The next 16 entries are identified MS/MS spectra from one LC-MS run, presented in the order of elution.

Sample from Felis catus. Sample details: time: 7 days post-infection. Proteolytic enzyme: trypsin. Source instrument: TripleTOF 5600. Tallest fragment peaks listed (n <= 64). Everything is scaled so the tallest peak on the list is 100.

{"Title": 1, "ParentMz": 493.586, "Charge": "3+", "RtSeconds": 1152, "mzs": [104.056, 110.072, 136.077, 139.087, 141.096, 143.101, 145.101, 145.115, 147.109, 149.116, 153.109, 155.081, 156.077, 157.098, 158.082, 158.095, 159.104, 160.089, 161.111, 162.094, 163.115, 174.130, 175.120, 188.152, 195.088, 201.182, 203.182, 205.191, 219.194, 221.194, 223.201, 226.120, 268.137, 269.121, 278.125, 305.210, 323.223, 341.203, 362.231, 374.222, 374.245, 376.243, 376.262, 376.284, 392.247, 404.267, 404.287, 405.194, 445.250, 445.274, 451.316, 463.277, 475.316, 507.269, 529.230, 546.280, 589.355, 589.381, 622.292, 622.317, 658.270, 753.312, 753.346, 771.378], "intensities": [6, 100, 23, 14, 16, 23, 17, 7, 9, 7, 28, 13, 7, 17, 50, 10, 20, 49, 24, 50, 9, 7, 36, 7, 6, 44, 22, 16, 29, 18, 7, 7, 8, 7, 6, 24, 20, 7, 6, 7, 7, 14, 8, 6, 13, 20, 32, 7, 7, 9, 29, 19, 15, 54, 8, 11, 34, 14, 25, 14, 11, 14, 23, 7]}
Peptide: [+304.2054]-VANHMDGFQR
Est. probability: 0.99
Monoisotopic mass: 1477.7403 Da
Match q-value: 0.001
Fragment ions: imm H at 110.072, y4 at 507.269, y1 at 175.120, b3 at 589.355, b1 at 404.287, y5 at 622.292, y6 at 753.346, b2 at 475.316, y1-NH3 at 158.095, y9-H2O²⁺ at 529.230, a1 at 376.284

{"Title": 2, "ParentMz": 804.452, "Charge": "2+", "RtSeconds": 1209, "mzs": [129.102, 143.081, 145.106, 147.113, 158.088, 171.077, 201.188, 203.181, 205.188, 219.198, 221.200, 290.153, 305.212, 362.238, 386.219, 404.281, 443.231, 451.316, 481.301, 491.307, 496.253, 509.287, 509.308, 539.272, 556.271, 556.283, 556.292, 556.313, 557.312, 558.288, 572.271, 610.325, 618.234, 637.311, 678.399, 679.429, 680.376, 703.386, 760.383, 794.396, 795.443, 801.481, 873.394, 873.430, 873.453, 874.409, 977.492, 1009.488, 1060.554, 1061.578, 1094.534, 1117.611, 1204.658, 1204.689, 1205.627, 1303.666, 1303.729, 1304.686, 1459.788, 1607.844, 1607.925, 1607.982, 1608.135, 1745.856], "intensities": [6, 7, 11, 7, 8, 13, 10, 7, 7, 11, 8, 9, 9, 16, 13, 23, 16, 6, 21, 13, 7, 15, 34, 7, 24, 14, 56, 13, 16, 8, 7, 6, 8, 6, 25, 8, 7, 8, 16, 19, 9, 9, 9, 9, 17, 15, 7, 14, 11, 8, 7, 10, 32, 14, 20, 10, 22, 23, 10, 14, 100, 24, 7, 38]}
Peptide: [+304.2054]-VSGPGVEPHGVLR
Est. probability: 0.90
Monoisotopic mass: 1606.9098 Da
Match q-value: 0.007
Fragment ions: precursor at 1607.925, y12 at 1204.658, y6 at 678.399, b1 at 404.281, b2 at 491.307, y11 at 1117.611, b6 at 801.481, intact tag at 305.212, precursor-H2O²⁺ at 795.443

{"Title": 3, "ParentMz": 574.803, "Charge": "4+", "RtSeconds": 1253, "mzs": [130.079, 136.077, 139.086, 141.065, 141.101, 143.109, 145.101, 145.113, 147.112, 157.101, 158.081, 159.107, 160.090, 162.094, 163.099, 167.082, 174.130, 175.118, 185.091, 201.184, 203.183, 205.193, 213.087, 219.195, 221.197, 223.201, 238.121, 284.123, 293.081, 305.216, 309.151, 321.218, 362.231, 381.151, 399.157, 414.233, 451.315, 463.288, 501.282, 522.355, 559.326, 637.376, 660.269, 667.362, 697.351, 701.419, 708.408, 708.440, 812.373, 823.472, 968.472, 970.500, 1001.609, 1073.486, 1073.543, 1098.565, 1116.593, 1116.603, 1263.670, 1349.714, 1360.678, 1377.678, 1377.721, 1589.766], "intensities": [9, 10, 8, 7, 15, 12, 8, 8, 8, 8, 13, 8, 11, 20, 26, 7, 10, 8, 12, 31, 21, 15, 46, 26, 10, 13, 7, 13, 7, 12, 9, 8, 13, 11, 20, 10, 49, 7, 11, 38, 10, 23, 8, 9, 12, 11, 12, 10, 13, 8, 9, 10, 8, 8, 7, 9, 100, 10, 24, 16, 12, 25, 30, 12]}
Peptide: [+304.2054]-GTVRPADNFNPDADAK[+304.2054]
Est. probability: 0.90
Monoisotopic mass: 2295.2069 Da
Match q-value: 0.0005
Fragment ions: y1 at 451.315, y2 at 522.355, y3 at 637.376, b1 at 362.231, y4 at 708.408, b7²⁺ at 501.282, b4-NH3 at 701.419, b8-NH3 at 1098.565

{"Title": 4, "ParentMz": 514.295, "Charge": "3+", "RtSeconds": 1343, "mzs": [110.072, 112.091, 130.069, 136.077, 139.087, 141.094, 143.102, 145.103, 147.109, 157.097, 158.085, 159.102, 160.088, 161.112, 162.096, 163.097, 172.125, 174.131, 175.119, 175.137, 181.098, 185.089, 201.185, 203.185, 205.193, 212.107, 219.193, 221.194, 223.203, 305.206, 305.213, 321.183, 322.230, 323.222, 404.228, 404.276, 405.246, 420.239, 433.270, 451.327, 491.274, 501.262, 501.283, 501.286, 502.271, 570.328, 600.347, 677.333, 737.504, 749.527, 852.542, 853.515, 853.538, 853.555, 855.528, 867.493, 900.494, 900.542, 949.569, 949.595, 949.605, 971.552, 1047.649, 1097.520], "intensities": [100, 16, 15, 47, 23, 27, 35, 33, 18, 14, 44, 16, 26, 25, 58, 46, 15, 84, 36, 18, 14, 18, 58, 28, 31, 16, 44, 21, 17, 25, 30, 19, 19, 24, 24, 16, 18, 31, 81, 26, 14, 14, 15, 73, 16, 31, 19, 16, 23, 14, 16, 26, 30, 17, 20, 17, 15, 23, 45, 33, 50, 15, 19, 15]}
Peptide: [+304.2054]-QHALLQEELR
Est. probability: 0.90
Monoisotopic mass: 1539.8676 Da
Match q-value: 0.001
Fragment ions: imm H at 110.072, b1 at 433.270, y1 at 175.119, b2 at 570.328, intact tag at 305.213, b3²⁺ at 321.183, y8 at 971.552

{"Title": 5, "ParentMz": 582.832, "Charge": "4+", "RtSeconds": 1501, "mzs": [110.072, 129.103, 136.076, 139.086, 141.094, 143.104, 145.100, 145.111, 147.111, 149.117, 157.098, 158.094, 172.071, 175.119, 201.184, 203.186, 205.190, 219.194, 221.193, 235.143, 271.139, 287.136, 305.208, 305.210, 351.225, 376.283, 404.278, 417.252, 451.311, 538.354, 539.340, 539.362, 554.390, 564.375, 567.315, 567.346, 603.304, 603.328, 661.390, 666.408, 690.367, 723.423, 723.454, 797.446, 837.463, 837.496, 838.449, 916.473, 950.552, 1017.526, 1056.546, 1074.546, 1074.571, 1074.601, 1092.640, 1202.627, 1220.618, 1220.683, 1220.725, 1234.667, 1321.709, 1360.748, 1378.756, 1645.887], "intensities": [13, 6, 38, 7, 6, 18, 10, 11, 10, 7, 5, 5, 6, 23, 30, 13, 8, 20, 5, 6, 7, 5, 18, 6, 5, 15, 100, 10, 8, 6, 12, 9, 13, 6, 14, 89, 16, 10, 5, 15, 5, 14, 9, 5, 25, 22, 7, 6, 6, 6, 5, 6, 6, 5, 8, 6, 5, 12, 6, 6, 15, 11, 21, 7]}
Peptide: [+304.2054]-VYVGNLGTGAGK[+304.2054]GELER
Est. probability: 0.99
Monoisotopic mass: 2327.3059 Da
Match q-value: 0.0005
Fragment ions: b1 at 404.278, b2 at 567.346, imm Y at 136.076, b5 at 837.463, y1 at 175.119, y11 at 1378.756, y5 at 603.304, y10 at 1321.709, b3 at 666.408, a1 at 376.283, b4 at 723.423, a2 at 539.340, y9 at 1220.683, y11-H2O at 1360.748, y3 at 417.252, y7 at 1092.640, y14-NH3 at 1645.887, internal-VGN at 271.139, b6 at 950.552, internal-GN at 172.071, intact tag at 305.210, y7-H2O at 1074.601, y1-NH3 at 158.094, y2-NH3 at 287.136

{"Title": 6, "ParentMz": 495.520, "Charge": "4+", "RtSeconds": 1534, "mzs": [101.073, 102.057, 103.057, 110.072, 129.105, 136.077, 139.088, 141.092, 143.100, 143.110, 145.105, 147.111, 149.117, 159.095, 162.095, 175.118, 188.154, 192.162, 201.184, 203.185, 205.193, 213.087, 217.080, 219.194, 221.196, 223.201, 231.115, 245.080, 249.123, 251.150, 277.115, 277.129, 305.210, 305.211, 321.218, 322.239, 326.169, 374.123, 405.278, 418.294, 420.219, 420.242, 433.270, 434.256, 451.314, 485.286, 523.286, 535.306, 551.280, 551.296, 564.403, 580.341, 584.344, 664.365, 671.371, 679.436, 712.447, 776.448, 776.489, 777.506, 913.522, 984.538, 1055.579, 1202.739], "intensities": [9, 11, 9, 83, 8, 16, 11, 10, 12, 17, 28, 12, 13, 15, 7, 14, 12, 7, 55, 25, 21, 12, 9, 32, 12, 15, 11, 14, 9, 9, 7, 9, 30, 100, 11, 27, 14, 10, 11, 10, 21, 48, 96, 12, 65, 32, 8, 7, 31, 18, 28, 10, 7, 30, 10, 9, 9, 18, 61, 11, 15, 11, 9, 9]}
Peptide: [+304.2054]-QFEDELHPDLK[+304.2054]
Est. probability: 0.99
Monoisotopic mass: 1978.0621 Da
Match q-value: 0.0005
Fragment ions: intact tag at 305.211, b1 at 433.270, imm H at 110.072, y1 at 451.314, y4 at 776.489, y2 at 564.403, internal-PDL at 326.169, imm E at 102.057, a1 at 405.278, b2 at 580.341, internal-EDE at 374.123, y3 at 679.436

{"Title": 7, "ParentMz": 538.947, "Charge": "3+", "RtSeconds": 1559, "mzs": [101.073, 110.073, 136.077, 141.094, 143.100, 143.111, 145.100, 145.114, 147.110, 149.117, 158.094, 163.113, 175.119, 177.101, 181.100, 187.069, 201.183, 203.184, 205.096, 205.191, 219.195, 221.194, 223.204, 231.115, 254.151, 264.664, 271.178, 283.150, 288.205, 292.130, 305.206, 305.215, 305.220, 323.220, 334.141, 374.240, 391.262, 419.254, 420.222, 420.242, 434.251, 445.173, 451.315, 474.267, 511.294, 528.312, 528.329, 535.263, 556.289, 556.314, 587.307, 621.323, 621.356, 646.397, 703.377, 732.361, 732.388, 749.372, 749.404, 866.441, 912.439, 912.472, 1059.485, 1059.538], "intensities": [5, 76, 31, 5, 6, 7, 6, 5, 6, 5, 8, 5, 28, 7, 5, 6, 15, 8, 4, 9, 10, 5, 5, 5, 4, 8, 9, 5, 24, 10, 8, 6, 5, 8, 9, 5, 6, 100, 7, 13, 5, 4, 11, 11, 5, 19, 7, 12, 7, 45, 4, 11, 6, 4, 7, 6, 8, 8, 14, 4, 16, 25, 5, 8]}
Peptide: [+304.2054]-NHFYQFGEIR
Est. probability: 0.99
Monoisotopic mass: 1613.8257 Da
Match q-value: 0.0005
Fragment ions: b1 at 419.254, imm H at 110.073, b2 at 556.314, imm Y at 136.077, y1 at 175.119, y7 at 912.472, y2 at 288.205, a2 at 528.312, y6 at 749.404, y4 at 474.267, y5 at 621.323, internal-YQ at 292.130, internal-FGE at 334.141, y2-NH3 at 271.178, y1-NH3 at 158.094, y8 at 1059.538, b3 at 703.377, internal-FG-CO at 177.101, intact tag at 305.215, a1 at 391.262, y6-NH3 at 732.361, internal-FG at 205.096, b4 at 866.441

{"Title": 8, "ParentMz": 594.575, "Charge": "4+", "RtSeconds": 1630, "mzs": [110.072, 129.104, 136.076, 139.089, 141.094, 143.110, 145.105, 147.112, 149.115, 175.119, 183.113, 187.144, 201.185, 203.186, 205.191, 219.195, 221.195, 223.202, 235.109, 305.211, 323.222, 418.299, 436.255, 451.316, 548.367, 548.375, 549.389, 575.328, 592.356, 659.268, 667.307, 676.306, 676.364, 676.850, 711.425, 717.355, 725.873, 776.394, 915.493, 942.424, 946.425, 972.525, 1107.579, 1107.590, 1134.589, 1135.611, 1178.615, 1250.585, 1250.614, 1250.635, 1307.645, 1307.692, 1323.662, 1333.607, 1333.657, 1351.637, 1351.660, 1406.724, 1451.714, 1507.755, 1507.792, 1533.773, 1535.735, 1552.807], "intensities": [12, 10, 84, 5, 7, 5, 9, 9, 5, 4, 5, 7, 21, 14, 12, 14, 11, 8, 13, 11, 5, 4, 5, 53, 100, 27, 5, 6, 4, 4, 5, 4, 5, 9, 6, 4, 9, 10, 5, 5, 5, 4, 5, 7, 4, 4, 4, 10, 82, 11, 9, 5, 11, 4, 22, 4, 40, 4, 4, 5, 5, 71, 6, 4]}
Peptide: [+304.2054]-MRPPEGYDTVTLYPK[+304.2054]
Est. probability: 0.99
Monoisotopic mass: 2374.2816 Da
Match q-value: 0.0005
Fragment ions: y2 at 548.367, imm Y at 136.076, b8 at 1250.614, b11-H2O at 1533.773, y1 at 451.316, b9 at 1351.660, b9-H2O at 1333.657, intact tag at 305.211, a9 at 1323.662, b11²⁺ at 776.394, b10²⁺ at 725.873, b2-NH3 at 575.328, y3 at 711.425, b5 at 915.493, b1 at 436.255, b2 at 592.356, internal-PPEGYD at 659.268, b6 at 972.525, b10-NH3²⁺ at 717.355

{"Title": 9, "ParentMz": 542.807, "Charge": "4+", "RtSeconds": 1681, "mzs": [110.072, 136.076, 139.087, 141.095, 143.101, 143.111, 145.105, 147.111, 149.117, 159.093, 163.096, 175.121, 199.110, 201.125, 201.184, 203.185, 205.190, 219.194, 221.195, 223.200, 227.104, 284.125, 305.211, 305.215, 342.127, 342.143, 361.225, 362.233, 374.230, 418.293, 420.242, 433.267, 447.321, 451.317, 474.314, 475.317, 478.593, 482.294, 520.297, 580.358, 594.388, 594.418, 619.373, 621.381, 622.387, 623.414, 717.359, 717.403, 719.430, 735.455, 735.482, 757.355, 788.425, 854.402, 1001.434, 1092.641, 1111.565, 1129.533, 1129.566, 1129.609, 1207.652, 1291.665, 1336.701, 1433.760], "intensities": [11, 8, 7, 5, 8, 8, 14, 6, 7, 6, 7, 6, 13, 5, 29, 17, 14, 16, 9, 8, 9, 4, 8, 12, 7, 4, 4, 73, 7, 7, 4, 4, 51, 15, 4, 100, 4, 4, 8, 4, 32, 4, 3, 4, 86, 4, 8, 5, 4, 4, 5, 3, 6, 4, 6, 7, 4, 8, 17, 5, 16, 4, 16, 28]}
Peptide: [+304.2054]-GLFLPEDENLREK[+304.2054]
Est. probability: 0.99
Monoisotopic mass: 2167.2098 Da
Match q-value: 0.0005
Fragment ions: b2 at 475.317, b3 at 622.387, b1 at 362.233, a2 at 447.321, a3 at 594.388, y9 at 1433.760, y8 at 1336.701, y7 at 1207.652, y1 at 451.317, internal-PE at 227.104, intact tag at 305.211, internal-PED at 342.127, y6 at 1092.641, b4 at 735.482, y3-NH3 at 719.430, y2 at 580.358, y5²⁺ at 482.294, y9³⁺ at 478.593

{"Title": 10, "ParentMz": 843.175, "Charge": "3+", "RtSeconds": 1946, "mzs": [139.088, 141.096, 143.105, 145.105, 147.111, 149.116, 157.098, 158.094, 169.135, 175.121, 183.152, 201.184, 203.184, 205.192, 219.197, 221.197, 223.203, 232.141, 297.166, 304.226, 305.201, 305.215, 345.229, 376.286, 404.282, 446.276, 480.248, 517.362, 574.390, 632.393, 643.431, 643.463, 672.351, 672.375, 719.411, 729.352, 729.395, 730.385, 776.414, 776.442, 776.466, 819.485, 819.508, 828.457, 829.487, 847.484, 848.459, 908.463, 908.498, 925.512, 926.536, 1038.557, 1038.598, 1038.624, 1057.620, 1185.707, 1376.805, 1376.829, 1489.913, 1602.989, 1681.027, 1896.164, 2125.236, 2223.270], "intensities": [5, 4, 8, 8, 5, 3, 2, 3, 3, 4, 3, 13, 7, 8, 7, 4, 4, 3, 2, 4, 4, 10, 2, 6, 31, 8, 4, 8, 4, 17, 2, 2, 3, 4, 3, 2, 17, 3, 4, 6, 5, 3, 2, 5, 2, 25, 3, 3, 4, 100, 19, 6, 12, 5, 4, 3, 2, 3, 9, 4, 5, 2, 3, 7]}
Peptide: [+304.2054]-VLDSGAPIK[+304.2054]IPVGPETLGR
Est. probability: 0.99
Monoisotopic mass: 2526.4995 Da
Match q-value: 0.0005
Fragment ions: y9 at 925.512, b1 at 404.282, b6 at 847.484, b7-H2O at 926.536, b3 at 632.393, y7 at 729.395, y10 at 1038.598, intact tag at 305.215, b9 at 1489.913, b2 at 517.362, y4 at 446.276, b5 at 776.442, a1 at 376.286, y8 at 828.457, y13 at 1681.027, y6 at 672.375, y9-NH3 at 908.498, b10 at 1602.989, y1 at 175.121, b8 at 1057.620, internal-PVGPE at 480.248, a6 at 819.485, y2 at 232.141, y1-NH3 at 158.094, b4 at 719.411, internal-VG at 157.098, y3 at 345.229, b6-H2O at 829.487

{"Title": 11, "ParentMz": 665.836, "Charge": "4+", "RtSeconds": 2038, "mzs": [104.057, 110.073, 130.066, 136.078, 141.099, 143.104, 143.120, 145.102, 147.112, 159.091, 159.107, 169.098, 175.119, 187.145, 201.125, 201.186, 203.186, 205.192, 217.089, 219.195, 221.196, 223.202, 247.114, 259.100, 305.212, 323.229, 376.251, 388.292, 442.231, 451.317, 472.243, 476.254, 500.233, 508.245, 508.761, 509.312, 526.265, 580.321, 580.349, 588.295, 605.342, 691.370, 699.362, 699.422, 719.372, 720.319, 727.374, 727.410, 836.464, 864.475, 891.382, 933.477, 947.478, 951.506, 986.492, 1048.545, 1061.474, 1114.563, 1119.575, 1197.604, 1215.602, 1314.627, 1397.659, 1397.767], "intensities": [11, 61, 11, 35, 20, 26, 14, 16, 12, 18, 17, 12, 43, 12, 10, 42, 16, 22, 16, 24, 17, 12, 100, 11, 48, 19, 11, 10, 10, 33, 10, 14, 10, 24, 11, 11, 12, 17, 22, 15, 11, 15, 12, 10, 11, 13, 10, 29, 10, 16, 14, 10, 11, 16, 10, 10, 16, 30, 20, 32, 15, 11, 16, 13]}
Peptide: [+304.2054]-ALC[+57.0215]NHDVTVTAIGIGDMFHER
Est. probability: 0.90
Monoisotopic mass: 2659.3153 Da
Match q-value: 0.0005
Fragment ions: imm H at 110.073, intact tag at 305.212, y1 at 175.119, b8-H2O at 1197.604, b7 at 1114.563, b6²⁺ at 508.245, y9 at 1061.474, b8 at 1215.602, y4 at 588.295, y7 at 891.382, b10-H2O²⁺ at 699.362, b1 at 376.251, b5-NH3²⁺ at 442.231

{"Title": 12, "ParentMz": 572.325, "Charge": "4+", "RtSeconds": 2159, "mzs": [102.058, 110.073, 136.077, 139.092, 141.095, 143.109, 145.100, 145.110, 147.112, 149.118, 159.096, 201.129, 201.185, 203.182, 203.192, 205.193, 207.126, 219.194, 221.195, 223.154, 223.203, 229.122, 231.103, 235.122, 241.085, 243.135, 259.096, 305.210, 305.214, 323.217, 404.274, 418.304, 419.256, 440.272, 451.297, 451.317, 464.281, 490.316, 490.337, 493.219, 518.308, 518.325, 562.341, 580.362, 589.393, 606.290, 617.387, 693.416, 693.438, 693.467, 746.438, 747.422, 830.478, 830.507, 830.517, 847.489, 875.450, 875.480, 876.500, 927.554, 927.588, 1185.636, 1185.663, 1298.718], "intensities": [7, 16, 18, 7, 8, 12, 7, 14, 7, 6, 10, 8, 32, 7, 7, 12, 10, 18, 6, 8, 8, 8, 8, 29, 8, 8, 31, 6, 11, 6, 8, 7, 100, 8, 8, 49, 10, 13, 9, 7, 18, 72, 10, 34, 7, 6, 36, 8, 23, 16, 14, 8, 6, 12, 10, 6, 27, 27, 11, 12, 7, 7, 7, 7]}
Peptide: [+304.2054]-NVVEELLSGNPHIEK[+304.2054]
Est. probability: 0.99
Monoisotopic mass: 2285.2841 Da
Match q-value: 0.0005
Fragment ions: b1 at 419.256, b2 at 518.325, y1 at 451.317, b3 at 617.387, y2 at 580.362, b5 at 875.480, y3 at 693.438, imm H at 110.073, b4 at 746.438, y5 at 927.554, y4 at 830.507, intact tag at 305.214, y5²⁺ at 464.281, y2-H2O at 562.341, a2 at 490.337, internal-EL at 243.135, y9 at 1298.718, a3 at 589.393, y8 at 1185.663, a5 at 847.489

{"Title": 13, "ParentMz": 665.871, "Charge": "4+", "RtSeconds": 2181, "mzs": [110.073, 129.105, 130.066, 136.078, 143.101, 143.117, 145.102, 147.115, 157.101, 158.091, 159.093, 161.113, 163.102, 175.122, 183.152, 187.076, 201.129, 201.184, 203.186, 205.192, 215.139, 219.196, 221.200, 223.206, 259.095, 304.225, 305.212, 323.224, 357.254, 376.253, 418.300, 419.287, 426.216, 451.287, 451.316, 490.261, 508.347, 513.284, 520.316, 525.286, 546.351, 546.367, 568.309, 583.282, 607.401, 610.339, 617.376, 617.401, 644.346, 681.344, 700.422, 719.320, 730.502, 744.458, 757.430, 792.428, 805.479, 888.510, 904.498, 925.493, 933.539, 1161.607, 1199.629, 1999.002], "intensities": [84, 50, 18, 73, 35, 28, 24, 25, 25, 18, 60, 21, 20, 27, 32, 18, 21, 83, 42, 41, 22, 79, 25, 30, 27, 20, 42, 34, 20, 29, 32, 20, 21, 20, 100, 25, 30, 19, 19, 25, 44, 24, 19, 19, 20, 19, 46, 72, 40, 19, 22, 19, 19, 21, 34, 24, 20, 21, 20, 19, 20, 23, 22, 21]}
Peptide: [+304.2054]-AVAALQGEGLSVVGTVC[+57.0215]HVGK[+304.2054]
Est. probability: 0.90
Monoisotopic mass: 2659.4941 Da
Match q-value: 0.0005
Fragment ions: y1 at 451.316, imm H at 110.073, b4 at 617.401, b3 at 546.351, intact tag at 305.212, y16³⁺ at 644.346, y2 at 508.347, b1 at 376.253, y4 at 744.458, y3 at 607.401, y5 at 904.498

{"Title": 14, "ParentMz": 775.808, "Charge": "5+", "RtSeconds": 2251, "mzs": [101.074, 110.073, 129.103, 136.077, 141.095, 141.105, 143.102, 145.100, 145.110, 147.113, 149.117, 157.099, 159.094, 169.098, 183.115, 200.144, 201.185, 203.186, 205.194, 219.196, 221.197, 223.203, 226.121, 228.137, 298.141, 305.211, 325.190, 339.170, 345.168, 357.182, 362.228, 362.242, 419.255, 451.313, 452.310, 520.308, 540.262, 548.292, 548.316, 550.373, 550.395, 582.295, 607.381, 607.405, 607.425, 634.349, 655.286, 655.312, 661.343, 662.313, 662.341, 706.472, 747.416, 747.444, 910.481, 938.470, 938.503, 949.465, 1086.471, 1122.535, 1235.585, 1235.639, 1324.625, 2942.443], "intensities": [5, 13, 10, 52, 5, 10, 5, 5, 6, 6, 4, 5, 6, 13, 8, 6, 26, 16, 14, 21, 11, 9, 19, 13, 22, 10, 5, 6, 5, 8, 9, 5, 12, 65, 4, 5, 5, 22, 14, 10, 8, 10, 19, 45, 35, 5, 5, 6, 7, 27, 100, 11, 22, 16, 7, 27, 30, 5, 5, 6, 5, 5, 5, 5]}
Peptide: [+304.2054]-GGENIYPAELEDFFHTHPQVQEVQVVGVK[+304.2054]
Est. probability: 0.90
Monoisotopic mass: 3874.0151 Da
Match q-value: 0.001
Fragment ions: b4 at 662.341, y1 at 451.313, imm Y at 136.077, y3 at 607.405, b6 at 938.503, internal-PAE at 298.141, b3 at 548.292, imm H at 110.073, internal-PA at 169.098, b2 at 419.255, y4 at 706.472, intact tag at 305.211, b1 at 362.228, y2 at 550.395, b17-H2O²⁺ at 1122.535, b23 at 2942.443, a4 at 634.349, b19-NH3²⁺ at 1235.585, internal-PAELE at 540.262, b9 at 1235.639, a3 at 520.308

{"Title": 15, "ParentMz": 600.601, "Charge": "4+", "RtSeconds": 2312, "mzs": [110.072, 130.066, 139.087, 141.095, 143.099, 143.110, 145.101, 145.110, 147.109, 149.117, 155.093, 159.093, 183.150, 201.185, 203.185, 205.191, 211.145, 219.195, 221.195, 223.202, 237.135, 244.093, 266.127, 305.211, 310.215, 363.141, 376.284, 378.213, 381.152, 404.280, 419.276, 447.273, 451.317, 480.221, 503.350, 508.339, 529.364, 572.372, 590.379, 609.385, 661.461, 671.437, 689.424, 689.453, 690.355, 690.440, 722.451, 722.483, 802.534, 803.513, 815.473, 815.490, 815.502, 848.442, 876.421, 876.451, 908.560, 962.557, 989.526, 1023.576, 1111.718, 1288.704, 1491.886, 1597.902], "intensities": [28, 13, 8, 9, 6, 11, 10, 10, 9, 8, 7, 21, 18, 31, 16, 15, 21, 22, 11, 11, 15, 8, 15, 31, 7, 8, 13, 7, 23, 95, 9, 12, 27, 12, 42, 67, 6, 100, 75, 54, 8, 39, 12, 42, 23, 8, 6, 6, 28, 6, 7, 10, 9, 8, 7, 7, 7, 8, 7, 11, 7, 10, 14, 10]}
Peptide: [+304.2054]-VVSVLPIVHQDWLTGK[+304.2054]
Est. probability: 0.90
Monoisotopic mass: 2398.4198 Da
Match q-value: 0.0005
Fragment ions: b3-H2O at 572.372, b1 at 404.280, b3 at 590.379, y2 at 508.339, y3 at 609.385, b4 at 689.453, b2 at 503.350, b4-H2O at 671.437, intact tag at 305.211, b5 at 802.534, imm H at 110.072, y1 at 451.317, internal-PIVHQD at 690.355, internal-HQD at 381.152, imm W at 159.093, internal-LP at 211.145, internal-LP-CO at 183.150, internal-VH at 237.135, internal-HQ at 266.127, b11 at 1491.886, a1 at 376.284, internal-VHQD at 480.221, internal-PIVH at 447.273, y6 at 1023.576, y11 at 1597.902, y8 at 1288.704, internal-QD at 244.093, y5 at 908.560, internal-VLP at 310.215, b8 at 1111.718, y4 at 722.483

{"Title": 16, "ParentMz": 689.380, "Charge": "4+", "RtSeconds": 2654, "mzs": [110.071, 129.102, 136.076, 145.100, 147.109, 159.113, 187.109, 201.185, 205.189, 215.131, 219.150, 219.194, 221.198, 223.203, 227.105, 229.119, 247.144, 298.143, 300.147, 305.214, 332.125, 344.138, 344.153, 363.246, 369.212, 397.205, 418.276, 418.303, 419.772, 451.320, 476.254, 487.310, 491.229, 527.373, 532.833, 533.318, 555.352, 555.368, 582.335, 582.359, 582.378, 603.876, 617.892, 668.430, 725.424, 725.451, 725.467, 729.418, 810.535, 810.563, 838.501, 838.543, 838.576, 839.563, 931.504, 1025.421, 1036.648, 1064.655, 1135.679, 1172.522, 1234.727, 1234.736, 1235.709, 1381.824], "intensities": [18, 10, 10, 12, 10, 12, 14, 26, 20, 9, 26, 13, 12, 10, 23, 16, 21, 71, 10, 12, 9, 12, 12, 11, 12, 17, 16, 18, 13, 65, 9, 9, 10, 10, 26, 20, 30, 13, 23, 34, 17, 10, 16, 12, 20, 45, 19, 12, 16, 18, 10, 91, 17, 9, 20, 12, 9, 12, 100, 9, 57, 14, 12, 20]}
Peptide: [+304.2054]-LHLGIPEAVFVEDVDSFMK[+304.2054]
Est. probability: 0.99
Monoisotopic mass: 2753.4923 Da
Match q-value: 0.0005
Fragment ions: b8 at 1135.679, b5 at 838.543, y1 at 451.320, y2 at 582.359, b2 at 555.352, b7²⁺ at 532.833, y5 at 931.504, b10 at 1381.824, b4 at 725.467, imm H at 110.071, b1 at 418.303, internal-GIPE at 397.205, b9 at 1234.736, b5²⁺ at 419.772, intact tag at 305.214, b3 at 668.430, y3 at 729.418, b7 at 1064.655, a7 at 1036.648